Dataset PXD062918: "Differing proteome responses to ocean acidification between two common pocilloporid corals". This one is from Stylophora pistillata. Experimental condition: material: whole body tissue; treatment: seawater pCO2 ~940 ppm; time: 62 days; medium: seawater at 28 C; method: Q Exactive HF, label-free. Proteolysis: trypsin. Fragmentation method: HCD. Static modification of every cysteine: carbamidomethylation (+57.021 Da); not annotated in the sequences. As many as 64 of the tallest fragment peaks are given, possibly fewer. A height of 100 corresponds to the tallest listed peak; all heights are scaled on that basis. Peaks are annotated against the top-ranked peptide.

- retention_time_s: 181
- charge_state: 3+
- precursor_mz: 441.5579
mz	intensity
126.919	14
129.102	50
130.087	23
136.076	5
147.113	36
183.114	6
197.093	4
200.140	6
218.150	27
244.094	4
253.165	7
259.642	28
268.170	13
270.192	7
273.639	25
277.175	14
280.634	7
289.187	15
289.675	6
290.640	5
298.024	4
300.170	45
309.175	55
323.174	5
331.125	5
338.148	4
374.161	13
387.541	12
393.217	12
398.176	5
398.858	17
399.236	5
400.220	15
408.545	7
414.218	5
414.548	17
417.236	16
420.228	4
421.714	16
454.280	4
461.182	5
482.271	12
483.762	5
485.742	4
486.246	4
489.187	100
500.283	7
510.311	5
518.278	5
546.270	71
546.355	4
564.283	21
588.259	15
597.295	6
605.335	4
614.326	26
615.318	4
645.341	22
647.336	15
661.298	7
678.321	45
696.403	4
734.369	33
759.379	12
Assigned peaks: 129.102 (y1-H2O) | 130.087 (y1-NH3) | 147.113 (y1) | 200.140 (y2-H2O) | 218.150 (y2) | 253.165 (b2-NH3) | 270.192 (b2) | 273.639 (b4^2) | 289.187 (y3) | 323.174 (b5^2) | 399.236 (y4-H2O) | 400.220 (y4-NH3) | 461.182 (internal NM[Oxidation]QA) | 482.271 (b4-CH4SO) | 500.283 (y5-CH4SO) | 518.278 (a4) | 546.270 (b4) | 564.283 (y5) | 614.326 (y6-CH4SO) | 645.341 (b5) | 661.298 (y6-NH3) | 678.321 (y6) | 759.379 (b6)
First choice: LRM[Oxidation]EVNM[Oxidation]QAAK, 0.99
Chemical formula: C53H95N17O18S2 | Error: +2.7 ppm | Explained intensity: 45% | Backbone bonds with an ion: 7 of 10 | Source protein: Myosin-10 (Myh10, A0A2B4SU04) | Location: 1618-1628 | Species: Stylophora pistillata | Observed mass: 1321.652 Da